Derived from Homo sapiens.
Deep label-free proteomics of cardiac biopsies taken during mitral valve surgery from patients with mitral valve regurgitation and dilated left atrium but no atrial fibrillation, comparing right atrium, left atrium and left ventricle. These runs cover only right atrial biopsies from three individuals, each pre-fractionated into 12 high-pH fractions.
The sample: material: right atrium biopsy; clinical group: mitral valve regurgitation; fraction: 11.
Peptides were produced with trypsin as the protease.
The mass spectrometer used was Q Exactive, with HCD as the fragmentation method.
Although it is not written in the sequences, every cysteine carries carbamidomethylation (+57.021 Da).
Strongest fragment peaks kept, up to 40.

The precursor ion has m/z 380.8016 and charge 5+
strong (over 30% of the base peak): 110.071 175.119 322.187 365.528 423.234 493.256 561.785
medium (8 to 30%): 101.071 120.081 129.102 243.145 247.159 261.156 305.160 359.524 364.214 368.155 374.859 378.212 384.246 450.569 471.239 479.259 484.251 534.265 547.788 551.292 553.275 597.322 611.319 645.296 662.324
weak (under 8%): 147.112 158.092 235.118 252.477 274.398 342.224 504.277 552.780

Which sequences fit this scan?
ARRHPHTEHVQQTFR
ID confidence: confident, 99%
Competing matches: none in contention

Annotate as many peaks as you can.
imm H 110.071
b8++ 493.256
b9++ 561.785
y2 322.187
y1 175.119
y3 423.234
y4-NH3 534.265
imm Q 101.071
b9+++ 374.859
y4 551.292
imm F 120.081
b8-H2O++ 484.251
b4++ 261.156
b10++ 611.319
b6++ 378.212
y5-NH3 662.324
b3 384.246
b9-NH3++ 553.275
b11+++ 450.569
y2-NH3 305.160
int(HTE) 368.155
b9-H2O++ 552.780
b6+++ 252.477
b4-NH3 504.277
int(HP) 235.118
y1-NH3 158.092